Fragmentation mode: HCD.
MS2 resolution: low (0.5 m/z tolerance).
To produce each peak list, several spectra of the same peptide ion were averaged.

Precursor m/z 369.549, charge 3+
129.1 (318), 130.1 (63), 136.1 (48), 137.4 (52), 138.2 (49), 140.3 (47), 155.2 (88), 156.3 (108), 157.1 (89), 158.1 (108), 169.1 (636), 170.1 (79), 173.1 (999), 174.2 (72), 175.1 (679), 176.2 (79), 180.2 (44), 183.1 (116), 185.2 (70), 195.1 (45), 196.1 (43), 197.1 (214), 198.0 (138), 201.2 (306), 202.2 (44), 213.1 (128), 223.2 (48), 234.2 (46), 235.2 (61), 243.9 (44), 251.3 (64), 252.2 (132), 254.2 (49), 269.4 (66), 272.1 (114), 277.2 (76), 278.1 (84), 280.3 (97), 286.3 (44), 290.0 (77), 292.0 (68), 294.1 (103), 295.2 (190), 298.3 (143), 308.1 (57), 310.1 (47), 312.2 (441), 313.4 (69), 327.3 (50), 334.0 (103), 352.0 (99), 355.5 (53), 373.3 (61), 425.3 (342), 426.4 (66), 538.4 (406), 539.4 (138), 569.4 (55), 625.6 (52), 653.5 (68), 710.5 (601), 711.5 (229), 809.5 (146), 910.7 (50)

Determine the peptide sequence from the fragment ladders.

In neutral form, the 3+ precursor at m/z 369.549 has a mass of 1105.625 Da.

y series | from C-terminus | start H2O + H+ (19.018):
y1 175.1: +156.1 = R
y2 312.2: +137.1 = H
y3 425.3: +113.1 = L/I
y4 538.4: +113.1 = L/I
y5 653.5: +115.1 = D
y6 710.5: +57.0 = G
y7 809.5: +99.0 = V
y8 910.7: +101.2 = T
Mass difference, last y ion to MH+: 195.9 = a gap (could be P + V, in either order)

b-ion ladder, read starting at the N-terminus, from a single proton (1.007):
b2 197.1: +196.1 = a gap (could be P + V, in either order)
b3 298.3: +101.2 = T
b ion 569.4: +271.1 = a gap (could be D + R, in either order)

These singly charged ions give only part of the sequence: (196.1 Da)TVGDLLHR. L = Leu or Ile.

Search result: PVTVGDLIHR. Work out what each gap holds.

Gap 196.1 -> PV (196.121)
Peptide mass: 1105.624 Da (calculated).

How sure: confident
Peak labels:
m/z 175.1: y1
m/z 312.2: y2
m/z 425.3: y3
m/z 538.4: y4
m/z 653.5: y5
m/z 327.3: y5^2+
m/z 710.5: y6
m/z 809.5: y7
m/z 910.7: y8
m/z 197.1: b2
m/z 298.3: b3
m/z 569.4: b6
m/z 158.1: y1-NH3
m/z 294.1: y2-H2O
m/z 295.2: y2-NH3
m/z 280.3: b3-H2O
m/z 169.1: a2
m/z 426.4: y3 isotope
m/z 539.4: y4 isotope
m/z 711.5: y6 isotope